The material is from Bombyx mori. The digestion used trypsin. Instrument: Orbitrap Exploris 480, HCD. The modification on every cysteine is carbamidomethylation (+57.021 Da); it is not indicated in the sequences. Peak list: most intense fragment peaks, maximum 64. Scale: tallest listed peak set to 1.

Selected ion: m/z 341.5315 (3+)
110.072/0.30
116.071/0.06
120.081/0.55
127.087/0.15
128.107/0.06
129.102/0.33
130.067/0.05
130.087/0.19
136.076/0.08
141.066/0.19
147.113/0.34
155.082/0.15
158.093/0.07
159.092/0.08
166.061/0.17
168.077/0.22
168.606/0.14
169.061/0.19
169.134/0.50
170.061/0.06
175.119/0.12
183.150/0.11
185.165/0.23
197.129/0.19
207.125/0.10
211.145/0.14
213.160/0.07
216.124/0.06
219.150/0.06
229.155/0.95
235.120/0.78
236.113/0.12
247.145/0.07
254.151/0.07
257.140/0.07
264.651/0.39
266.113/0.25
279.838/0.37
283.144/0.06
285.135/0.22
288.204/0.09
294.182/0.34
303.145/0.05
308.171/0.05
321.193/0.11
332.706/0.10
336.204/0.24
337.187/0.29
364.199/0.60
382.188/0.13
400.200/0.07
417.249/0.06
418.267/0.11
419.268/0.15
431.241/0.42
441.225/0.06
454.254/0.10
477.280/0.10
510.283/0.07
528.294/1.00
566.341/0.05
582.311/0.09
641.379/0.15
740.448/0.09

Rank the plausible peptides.
QGPVLPHFK
Estimated confidence: near certain, 99%

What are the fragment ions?
Imm-H at 110.072, Imm-F at 120.081, internal GP-CO at 127.087, y1-H2O at 129.102, y1-NH3 at 130.087, y1 at 147.113, internal GP at 155.082, a2 at 158.093, b2-H2O at 168.077, b2-NH3 at 169.061, internal PV-CO at 169.134, internal LP-CO at 183.150, internal VL-CO at 185.165, internal PV at 197.129, internal PH-CO at 207.125, internal LP at 211.145, internal VL at 213.160, y3 2+ at 216.124, internal PH at 235.120, internal GPV at 254.151, internal HF-CO at 257.140, y4 2+ at 264.651, b3-NH3 at 266.113, y7 3+ at 279.838, b3 at 283.144, internal HF at 285.135, y2 at 294.182, y5 2+ at 321.193, b4-H2O at 364.199, internal PHF at 382.188, y3 at 431.241, b5-H2O at 477.280, y4-H2O at 510.283, y4 at 528.294, y5 at 641.379, y6 at 740.448